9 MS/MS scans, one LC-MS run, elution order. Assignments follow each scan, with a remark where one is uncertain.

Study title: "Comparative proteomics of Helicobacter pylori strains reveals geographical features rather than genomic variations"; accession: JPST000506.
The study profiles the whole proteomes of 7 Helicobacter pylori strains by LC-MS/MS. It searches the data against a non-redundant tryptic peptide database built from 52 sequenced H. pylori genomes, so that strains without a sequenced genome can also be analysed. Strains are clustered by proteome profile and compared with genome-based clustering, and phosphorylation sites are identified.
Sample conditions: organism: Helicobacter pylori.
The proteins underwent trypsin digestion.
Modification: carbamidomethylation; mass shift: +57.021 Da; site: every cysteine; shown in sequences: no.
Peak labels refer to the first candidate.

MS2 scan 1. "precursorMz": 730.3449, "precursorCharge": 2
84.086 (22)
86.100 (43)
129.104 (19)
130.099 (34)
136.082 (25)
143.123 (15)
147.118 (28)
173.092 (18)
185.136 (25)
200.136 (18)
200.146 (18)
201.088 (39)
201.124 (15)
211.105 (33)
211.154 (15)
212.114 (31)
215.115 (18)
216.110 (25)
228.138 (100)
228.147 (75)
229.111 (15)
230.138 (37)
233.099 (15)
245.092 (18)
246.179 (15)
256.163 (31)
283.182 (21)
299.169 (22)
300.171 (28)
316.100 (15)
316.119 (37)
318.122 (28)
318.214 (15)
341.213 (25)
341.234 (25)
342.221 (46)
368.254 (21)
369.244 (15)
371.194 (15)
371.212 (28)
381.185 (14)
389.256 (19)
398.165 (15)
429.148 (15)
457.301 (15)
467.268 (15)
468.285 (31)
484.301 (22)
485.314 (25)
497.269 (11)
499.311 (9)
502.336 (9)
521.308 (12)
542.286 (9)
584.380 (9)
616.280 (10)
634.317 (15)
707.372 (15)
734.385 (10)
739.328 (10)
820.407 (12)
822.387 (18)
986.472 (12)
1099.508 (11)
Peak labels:
ion	m/z
y1+ +K	147.12
y3+ +HS	371.21
y4+ +I	484.30
b2+ +RA	228.15
y1-H2O+	129.10
y4-NH3+	467.27
y8-NH3+	986.47
y9-H2O+	1099.51
a2+	200.15
Best candidate: RADNKM[Oxidation]DEIHSK, toss-up

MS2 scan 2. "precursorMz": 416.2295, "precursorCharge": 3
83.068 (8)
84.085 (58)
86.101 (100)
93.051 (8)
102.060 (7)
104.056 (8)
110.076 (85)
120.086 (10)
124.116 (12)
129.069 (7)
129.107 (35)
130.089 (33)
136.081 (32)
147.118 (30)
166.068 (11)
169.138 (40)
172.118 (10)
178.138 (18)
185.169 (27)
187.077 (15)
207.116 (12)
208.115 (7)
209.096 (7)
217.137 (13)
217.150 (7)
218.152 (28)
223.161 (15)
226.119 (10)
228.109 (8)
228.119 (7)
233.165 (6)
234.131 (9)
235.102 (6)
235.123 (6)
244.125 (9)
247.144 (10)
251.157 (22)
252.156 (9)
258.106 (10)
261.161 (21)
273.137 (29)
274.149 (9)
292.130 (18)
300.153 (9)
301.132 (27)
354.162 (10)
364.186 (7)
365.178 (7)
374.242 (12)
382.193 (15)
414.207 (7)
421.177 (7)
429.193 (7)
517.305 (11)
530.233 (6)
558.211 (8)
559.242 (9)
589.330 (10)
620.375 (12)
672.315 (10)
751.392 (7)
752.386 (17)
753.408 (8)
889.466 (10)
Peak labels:
ion	m/z
y1+ +K	147.12
y2+ +A	218.15
y1-NH3+	130.09
Best candidate: SMLEGVELLGAK, toss-up; else LMLHYAGELAK with an M+1 precursor, long shot

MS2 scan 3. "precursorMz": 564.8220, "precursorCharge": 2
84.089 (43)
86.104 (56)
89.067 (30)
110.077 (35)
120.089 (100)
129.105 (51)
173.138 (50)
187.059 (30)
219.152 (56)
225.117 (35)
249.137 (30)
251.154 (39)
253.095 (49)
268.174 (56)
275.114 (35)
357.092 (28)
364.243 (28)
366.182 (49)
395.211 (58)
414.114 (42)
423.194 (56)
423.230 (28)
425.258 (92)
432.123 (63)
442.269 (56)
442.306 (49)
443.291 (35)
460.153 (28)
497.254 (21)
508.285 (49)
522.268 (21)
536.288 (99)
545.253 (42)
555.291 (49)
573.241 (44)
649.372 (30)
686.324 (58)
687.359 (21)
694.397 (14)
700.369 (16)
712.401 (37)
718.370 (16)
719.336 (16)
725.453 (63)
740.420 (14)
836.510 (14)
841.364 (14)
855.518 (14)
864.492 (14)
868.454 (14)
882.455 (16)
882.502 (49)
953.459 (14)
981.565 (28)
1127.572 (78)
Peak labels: nothing assigned
Best candidate: unassigned

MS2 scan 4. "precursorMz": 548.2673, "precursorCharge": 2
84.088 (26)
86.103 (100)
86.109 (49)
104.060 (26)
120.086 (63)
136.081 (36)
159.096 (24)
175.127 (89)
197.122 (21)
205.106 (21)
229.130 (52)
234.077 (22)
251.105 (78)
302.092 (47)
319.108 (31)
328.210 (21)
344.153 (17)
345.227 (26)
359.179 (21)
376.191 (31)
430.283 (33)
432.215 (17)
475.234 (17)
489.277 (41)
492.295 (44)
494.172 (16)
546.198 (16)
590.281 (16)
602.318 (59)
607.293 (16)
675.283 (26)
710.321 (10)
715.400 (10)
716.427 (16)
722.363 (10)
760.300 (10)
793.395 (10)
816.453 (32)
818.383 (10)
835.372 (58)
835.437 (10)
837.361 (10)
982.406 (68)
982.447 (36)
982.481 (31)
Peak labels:
ion	m/z
y6+	722.36
y7+ +A	793.40
Best candidate: SSQADVVAYR, toss-up

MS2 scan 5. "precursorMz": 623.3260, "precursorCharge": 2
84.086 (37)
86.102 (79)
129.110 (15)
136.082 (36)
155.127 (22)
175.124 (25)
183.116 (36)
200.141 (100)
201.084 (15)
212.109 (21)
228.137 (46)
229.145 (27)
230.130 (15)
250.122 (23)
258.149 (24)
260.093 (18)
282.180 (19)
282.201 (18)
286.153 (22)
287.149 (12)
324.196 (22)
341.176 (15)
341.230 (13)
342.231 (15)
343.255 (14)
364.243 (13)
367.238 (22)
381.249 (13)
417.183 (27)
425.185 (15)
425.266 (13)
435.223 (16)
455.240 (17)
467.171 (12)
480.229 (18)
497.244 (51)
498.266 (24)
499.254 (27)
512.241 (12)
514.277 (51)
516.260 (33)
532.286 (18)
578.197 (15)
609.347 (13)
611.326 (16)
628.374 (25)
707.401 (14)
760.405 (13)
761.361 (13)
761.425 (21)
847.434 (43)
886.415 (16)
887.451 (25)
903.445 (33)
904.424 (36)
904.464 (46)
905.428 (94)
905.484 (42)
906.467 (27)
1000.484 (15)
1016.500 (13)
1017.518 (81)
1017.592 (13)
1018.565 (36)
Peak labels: nothing assigned
Best candidate: none found

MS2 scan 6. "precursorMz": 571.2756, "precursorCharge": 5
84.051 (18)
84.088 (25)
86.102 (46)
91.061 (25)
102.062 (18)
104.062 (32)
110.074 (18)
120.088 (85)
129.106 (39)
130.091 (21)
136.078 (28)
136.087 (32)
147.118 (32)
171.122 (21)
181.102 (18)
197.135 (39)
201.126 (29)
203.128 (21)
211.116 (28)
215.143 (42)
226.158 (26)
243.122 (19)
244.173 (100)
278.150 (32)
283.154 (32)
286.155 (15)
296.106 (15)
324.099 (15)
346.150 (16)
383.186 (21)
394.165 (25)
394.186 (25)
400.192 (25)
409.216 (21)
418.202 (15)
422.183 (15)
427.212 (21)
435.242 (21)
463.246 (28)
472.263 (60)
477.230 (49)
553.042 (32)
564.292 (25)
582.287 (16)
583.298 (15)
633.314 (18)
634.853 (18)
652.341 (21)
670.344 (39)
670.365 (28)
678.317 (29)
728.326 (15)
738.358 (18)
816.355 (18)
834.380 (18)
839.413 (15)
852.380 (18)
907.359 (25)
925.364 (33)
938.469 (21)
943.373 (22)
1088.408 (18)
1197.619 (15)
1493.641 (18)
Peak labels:
ion	m/z
y1+ +K	147.12
y2+ +P	244.17
y4+ +PM	472.26
y6+ +PT	670.37
y11+	1197.62
y12++ +A	634.85
b5+	582.29
b8+ +NSC	943.37
b19+++	728.33
y1-H2O+	129.11
y1-NH3+	130.09
y2-H2O+	226.16
y5-H2O++	278.15
y6-H2O+	652.34
b4-H2O+	463.25
b5-H2O+	564.29
b6-H2O+	678.32
b7-H2O++	383.19
b8-H2O+	925.36
b9-H2O+	1088.41
a2+	215.14
int(VENG)	400.19
imm. H	110.07
imm. Y	136.08
Best candidate: EITHTNSCYFTMVAVENGKPTPMPK, very likely
Elemental formula: C124H194N32O39S3
Precursor mass error: +2.6 ppm
Species: Helicobacter pylori
Residues the ladder does not order: E1-T5, N6-C8, Y9-V13, V15-K19, P20-T21, P22-M23

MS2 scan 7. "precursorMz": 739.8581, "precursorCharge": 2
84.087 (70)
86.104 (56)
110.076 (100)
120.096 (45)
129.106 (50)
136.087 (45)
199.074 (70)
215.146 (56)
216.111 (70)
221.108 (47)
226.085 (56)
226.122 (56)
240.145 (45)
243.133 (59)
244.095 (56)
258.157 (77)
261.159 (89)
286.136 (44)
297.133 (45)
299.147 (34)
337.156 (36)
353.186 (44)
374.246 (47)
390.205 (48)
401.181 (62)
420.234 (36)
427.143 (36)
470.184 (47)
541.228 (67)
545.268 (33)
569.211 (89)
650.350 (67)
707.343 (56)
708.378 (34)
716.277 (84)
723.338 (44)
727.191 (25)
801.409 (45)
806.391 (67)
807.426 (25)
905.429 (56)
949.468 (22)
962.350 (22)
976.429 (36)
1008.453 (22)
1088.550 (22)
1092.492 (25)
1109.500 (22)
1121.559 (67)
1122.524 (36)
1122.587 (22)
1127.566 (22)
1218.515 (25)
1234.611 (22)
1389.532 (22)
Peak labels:
ion	m/z
y2+ +NK	261.16
y3+ +E	390.21
y5+ +FL	650.35
b5+	569.21
b6+ +F	716.28
b8+ +LF	976.43
b9++ +L	545.27
b10+ +E	1218.52
Best candidate: ACEHAFLFLENK, very likely
Elemental formula: C67H99N17O19S
Precursor mass error: -0.5 ppm
Residues the ladder does not order: A1-A5, N11-K12

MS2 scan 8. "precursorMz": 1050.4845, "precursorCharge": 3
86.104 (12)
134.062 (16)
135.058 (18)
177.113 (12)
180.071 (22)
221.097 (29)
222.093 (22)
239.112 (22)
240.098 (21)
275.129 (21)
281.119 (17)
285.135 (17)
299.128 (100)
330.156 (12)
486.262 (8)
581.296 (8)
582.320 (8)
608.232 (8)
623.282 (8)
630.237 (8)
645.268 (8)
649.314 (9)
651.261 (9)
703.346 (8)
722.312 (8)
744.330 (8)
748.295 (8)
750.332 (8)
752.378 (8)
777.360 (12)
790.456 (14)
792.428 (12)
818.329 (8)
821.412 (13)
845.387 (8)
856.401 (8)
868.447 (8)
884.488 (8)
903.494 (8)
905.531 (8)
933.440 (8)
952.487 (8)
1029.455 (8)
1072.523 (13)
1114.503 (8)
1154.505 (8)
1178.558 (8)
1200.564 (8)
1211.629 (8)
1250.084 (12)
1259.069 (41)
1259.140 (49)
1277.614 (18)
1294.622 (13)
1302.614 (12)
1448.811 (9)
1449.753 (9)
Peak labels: nothing assigned
Best candidate: not identified

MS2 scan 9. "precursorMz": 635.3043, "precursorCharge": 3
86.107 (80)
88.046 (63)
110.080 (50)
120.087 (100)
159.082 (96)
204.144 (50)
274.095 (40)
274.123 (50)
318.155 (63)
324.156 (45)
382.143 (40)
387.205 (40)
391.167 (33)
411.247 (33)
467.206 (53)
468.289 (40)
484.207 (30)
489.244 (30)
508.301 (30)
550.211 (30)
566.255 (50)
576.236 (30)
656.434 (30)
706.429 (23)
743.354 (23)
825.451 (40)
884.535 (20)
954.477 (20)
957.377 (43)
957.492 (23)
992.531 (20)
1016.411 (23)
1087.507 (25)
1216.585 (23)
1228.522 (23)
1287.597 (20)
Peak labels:
ion	m/z
b3+ +SMY	382.14
b9+	1228.52
Best candidate: SMYYEFFFIFPKER, toss-up